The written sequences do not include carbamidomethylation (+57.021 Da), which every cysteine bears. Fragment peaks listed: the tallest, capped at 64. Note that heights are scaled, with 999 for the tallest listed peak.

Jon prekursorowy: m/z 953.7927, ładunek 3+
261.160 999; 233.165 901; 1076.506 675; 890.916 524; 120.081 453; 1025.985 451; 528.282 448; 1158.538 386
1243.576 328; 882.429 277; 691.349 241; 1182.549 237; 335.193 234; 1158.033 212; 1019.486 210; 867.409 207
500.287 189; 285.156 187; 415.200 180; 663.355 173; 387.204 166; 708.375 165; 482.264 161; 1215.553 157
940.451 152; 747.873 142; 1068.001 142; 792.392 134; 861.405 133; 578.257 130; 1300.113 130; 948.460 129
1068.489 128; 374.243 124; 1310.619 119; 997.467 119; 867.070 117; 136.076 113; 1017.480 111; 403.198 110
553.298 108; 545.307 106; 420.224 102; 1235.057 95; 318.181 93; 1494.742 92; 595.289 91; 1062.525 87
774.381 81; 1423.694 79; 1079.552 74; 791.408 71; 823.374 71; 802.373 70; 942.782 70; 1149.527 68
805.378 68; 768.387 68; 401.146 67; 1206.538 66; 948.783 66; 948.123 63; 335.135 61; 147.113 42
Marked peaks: y1 at 147.113, y3 at 335.193, y4 at 482.264, y5 at 553.298, y7 at 768.387, y8 at 882.429, y9 at 1019.486, y10 at 1182.549, y11 at 1310.619, y12 at 1423.694, y13 at 1494.742, y13²⁺ at 747.873, y14²⁺ at 805.378, y16²⁺ at 890.916, y17²⁺ at 940.451, y18²⁺ at 997.467, y19²⁺ at 1025.985, y20²⁺ at 1076.506, y21²⁺ at 1158.033, y23²⁺ at 1243.576, y24²⁺ at 1300.113, b2 at 261.160, b3 at 374.243, b5 at 545.307, b6 at 708.375, b10 at 1079.552, y19-NH3²⁺ at 1017.480, y20-NH3²⁺ at 1068.001, y21-NH3²⁺ at 1149.527, y22-NH3²⁺ at 1206.538, y23-NH3²⁺ at 1235.057, b5-NH3 at 528.282, b6-NH3 at 691.349, b7-H2O at 791.408, b7-NH3 at 792.392, b10-NH3 at 1062.525, a2 at 233.165, precursor-NH3³⁺ at 948.123, int(LGN) at 285.156, int(FLG) at 318.181, int(GNY) at 335.135, F immonium at 120.081, Y immonium at 136.076, precursor-NH3³⁺+i at 948.460, y21²⁺+i at 1158.538
Top hit: LFLGNYTGNVGNDALQYHNNTAFSTK - almost certain, 99%
Calculated monoisotopic mass: 2858.3624 Da; Precursor mass error: -2.1 ppm; Explained intensity: 81%; Backbone bonds with an ion: 20 of 25; Neutral mass: 2858.356 Da; Order not shown by the fragments: L1-F2, G4-N5, G11-N12, N20-T21, S24-T25

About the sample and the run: The specimen is from Homo sapiens. Proteins were proteolysed with trypsin. Ion dissociation was performed by HCD.